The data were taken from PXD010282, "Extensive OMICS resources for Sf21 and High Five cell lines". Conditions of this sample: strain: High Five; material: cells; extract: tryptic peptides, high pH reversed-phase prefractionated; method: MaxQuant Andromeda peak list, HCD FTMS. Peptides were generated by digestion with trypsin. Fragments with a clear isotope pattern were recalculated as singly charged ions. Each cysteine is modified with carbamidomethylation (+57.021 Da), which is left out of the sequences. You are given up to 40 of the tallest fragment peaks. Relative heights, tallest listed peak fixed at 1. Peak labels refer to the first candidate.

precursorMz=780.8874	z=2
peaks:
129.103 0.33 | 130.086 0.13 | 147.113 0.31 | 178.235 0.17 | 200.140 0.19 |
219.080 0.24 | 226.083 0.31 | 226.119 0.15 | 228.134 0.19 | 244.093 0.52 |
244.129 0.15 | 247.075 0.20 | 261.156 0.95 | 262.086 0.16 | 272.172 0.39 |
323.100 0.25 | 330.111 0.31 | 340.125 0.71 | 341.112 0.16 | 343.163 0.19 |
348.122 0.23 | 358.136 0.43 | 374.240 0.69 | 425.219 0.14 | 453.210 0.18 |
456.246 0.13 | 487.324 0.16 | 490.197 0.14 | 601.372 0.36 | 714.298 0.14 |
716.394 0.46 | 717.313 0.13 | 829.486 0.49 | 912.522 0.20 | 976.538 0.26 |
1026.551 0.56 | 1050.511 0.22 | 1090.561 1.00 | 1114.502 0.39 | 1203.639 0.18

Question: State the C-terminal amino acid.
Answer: It is lysine (K).

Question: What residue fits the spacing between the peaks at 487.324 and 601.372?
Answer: Measured gap 114.048 versus residue mass 114.043: a match to asparagine (N).

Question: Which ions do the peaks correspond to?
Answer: 147.113: y1 +K, 261.156: y2 +N, 374.240: y3 +L, 487.324: y4 +I, 601.372: y5 +N, 716.394: y6 +D, 829.486: y7 +L, 1090.561: y9 +NM(ox), 1203.639: y10 +L, 244.093: b2 +EN, 358.136: b3 +N, 129.103: y1-H2O, 130.086: y1-NH3, 244.129: y2-NH3, 912.522: y8-CH4SO, 226.083: b2-H2O, 340.125: b3-H2O, 341.112: b3-NH3, 453.210: b4-H2O, 200.140: int. NL-CO, 228.134: int. NL, 262.086: int. NM(ox), 343.163: int. LDN, 456.246: int. LDNI, 490.197: int. NM(ox)LD

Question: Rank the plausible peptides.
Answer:
  ENNLNM(ox)LDNILNK (confidence 99%)

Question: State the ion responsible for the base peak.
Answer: m/z 1090.561 corresponds to y9, i.e. the last 9 residues (NMLDNILNK), charge 1+.

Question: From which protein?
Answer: Ribosome biogenesis regulatory protein (LOC118281780, A0A9R0DK93, Spodoptera frugiperda), residues 270 to 282 (not unique: other genes encoding it, 1).

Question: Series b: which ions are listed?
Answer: b2 and b3.